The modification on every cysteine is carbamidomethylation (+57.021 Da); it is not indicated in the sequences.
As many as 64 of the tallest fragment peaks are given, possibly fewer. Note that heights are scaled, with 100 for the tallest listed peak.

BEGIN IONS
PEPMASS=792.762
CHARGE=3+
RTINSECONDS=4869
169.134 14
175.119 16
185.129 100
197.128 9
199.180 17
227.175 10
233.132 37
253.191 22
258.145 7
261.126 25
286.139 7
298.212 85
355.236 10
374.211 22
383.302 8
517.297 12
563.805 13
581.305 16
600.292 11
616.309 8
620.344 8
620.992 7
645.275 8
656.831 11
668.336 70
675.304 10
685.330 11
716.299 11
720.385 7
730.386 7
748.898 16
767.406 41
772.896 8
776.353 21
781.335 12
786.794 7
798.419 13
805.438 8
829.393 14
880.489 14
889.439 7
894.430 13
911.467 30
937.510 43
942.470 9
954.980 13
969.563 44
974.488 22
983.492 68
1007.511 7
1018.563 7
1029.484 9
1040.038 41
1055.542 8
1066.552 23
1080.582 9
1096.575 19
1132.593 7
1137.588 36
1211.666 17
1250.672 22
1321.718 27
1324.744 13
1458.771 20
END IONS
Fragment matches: {"y1": 175.119, "y5": 581.305, "y6": 668.336, "y7": 767.406, "y8": 880.489, "y9": 937.510, "y10": 1066.552, "y11": 1137.588, "y12": 1250.672, "y13": 1321.718, "y14": 1458.771, "y15^2+": 798.419, "y17^2+": 911.467, "y18^2+": 954.980, "y19^2+": 983.492, "y20^2+": 1040.038, "y21^2+": 1096.575, "b2": 185.129, "b3": 298.212, "b11^2+": 563.805, "b12^2+": 620.344, "b14^2+": 720.385, "b15^2+": 748.898, "b16^2+": 805.438, "y19-H2O^2+": 974.488, "LL-CO internal": 199.180, "LL internal": 227.175, "LGS internal": 258.145, "ALLG internal": 355.236}
Putative peptide: LALLGSPEHHALAEGLVSTFTGR - 0.99
Elemental formula: C106H170N30O32
Backbone bonds with an ion: 17 of 22
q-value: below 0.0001
Source protein: Glycosyl hyrolase, family 3 (MXAN_6621, Q1CXY4)
Protein's organism: Myxococcus xanthus
Observed mass: 2375.264 Da
Residues the ladder does not order: L1-A2, P7-E8, T19-G22

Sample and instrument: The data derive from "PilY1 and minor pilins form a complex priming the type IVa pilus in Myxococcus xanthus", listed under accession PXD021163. Organism: Myxococcus xanthus DK 1622. Sample details: strain: DK1622 derivative. The digest was prepared with trypsin. Note that the instrument was Q Exactive.